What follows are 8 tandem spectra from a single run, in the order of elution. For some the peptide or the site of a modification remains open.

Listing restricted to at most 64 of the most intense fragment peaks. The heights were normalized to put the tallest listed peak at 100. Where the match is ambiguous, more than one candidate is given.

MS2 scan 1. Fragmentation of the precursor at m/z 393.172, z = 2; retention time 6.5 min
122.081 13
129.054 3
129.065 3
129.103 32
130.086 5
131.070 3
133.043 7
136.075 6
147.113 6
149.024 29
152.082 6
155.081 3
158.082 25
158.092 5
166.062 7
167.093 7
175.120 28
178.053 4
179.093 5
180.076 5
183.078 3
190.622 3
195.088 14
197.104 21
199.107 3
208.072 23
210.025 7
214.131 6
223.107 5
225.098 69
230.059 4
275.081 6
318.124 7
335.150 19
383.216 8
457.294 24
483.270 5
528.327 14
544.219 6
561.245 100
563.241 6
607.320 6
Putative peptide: unknown

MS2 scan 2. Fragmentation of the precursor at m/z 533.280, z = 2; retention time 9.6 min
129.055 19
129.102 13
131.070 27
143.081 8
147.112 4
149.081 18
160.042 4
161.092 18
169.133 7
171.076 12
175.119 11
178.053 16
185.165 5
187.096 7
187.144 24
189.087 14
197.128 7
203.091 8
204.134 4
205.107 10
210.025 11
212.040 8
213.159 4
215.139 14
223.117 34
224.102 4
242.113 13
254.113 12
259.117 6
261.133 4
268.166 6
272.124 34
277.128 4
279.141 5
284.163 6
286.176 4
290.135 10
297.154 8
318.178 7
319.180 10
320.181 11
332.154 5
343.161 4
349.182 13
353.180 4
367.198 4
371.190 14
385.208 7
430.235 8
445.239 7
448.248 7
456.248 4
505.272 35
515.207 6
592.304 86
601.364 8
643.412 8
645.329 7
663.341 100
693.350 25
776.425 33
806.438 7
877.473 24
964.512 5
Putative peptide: ITASQRMMK
How sure: very weak, 35%
Could also be: none
Peak annotations:
129.055 19 unassigned
129.102 13 y1-H2O
131.070 27 unassigned
143.081 8 unassigned
147.112 4 y1
149.081 18 unassigned
160.042 4 unassigned
161.092 18 unassigned
169.133 7 unassigned
171.076 12 unassigned
175.119 11 unassigned
178.053 16 unassigned
185.165 5 unassigned
187.096 7 unassigned
187.144 24 a2
189.087 14 unassigned
197.128 7 b2-H2O
203.091 8 unassigned
204.134 4 unassigned
205.107 10 unassigned
210.025 11 unassigned
212.040 8 unassigned
213.159 4 unassigned
215.139 14 b2
223.117 34 unassigned
224.102 4 unassigned
242.113 13 unassigned
254.113 12 unassigned
259.117 6 unassigned
261.133 4 unassigned
268.166 6 b3-H2O
272.124 34 unassigned
277.128 4 unassigned
279.141 5 unassigned
284.163 6 unassigned
286.176 4 b3
290.135 10 unassigned
297.154 8 unassigned
318.178 7 unassigned
319.180 10 unassigned
320.181 11 b6-H2O²⁺
332.154 5 unassigned
343.161 4 unassigned
349.182 13 unassigned
353.180 4 unassigned
367.198 4 unassigned
371.190 14 unassigned
385.208 7 unassigned
430.235 8 unassigned
445.239 7 unassigned
448.248 7 unassigned
456.248 4 unassigned
505.272 35 unassigned
515.207 6 unassigned
592.304 86 unassigned
601.364 8 unassigned
643.412 8 unassigned
645.329 7 unassigned
663.341 100 unassigned
693.350 25 y5
776.425 33 unassigned
806.438 7 unassigned
877.473 24 unassigned
964.512 5 unassigned

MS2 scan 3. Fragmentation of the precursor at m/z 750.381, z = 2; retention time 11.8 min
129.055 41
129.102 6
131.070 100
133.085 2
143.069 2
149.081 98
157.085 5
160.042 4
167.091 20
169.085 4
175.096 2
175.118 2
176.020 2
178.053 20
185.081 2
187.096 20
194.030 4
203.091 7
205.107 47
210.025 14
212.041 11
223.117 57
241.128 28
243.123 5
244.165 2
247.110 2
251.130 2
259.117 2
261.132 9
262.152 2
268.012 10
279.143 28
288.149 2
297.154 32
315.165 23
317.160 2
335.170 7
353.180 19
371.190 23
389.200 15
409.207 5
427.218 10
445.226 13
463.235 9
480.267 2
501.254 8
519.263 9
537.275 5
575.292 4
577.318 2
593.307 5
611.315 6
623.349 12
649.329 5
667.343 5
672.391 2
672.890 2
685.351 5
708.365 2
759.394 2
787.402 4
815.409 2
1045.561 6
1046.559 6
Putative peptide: no reliable match

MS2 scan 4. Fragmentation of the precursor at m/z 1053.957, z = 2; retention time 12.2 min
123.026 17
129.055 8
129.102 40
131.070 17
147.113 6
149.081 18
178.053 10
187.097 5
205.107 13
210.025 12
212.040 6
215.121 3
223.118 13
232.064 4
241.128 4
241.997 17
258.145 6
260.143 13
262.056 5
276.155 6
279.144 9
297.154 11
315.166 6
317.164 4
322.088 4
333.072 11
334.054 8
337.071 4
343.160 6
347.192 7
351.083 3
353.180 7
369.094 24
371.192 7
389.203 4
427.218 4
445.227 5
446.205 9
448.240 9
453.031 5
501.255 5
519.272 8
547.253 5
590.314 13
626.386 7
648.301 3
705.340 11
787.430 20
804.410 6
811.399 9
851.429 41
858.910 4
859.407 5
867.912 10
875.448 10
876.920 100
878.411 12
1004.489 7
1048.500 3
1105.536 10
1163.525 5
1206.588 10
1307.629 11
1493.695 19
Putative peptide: no reliable match

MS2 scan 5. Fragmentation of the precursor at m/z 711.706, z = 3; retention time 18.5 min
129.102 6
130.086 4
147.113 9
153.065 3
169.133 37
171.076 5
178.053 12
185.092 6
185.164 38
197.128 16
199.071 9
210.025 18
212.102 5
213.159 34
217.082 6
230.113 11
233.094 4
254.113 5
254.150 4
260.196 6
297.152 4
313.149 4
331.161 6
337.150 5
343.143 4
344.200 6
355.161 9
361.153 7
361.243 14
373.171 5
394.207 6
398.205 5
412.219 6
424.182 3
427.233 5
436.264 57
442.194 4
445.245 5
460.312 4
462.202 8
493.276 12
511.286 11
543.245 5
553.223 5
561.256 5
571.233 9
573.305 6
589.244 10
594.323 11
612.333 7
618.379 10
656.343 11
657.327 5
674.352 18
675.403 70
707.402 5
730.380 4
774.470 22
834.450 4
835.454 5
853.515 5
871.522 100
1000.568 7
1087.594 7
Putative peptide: no peptide assigned

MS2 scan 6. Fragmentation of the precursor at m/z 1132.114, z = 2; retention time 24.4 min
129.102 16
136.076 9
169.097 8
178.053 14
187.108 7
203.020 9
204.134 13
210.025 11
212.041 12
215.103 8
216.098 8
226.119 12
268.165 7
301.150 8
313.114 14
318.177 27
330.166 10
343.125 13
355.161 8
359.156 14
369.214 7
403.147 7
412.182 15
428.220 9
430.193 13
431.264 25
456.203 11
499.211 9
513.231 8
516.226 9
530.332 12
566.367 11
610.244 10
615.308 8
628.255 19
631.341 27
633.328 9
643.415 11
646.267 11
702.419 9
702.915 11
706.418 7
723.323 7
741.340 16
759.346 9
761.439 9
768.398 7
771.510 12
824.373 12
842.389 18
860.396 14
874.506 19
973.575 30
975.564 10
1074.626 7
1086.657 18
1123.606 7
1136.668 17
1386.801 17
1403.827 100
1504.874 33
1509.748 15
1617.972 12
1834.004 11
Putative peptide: unidentified

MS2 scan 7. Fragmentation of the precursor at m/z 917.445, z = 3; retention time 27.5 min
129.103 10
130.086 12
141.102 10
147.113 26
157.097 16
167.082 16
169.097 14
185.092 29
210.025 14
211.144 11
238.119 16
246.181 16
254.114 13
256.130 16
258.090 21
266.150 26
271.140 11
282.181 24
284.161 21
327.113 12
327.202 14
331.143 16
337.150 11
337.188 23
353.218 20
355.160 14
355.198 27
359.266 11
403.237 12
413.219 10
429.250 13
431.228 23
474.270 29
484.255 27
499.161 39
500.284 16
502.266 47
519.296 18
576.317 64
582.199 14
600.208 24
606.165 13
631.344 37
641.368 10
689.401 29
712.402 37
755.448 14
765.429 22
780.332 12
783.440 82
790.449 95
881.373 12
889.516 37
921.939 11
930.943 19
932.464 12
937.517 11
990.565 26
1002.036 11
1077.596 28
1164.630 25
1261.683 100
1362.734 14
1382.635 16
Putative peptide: unidentified

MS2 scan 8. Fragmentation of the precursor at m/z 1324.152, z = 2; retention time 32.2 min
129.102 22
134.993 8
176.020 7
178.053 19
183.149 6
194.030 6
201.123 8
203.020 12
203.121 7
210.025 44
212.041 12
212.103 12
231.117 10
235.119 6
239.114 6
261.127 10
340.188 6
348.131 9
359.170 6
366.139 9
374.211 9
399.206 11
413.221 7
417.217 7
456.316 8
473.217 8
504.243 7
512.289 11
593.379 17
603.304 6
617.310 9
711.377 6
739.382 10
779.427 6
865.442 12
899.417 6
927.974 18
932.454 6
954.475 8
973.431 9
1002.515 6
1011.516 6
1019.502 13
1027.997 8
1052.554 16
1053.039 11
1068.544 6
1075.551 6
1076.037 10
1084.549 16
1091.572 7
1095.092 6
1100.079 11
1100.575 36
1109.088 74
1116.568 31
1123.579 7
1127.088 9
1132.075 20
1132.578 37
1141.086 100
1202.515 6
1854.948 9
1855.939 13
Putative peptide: no peptide assigned

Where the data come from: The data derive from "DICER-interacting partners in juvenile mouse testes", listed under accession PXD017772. Sample: Mus musculus. The sample: material: testis lysate; time: 17-18 days postpartum; treatment: anti-DICER immunoprecipitation; extract: immunoprecipitate, on-bead trypsin digest. The digest was prepared with trypsin. Fragmentation: HCD; instrument: Q Exactive HF-X.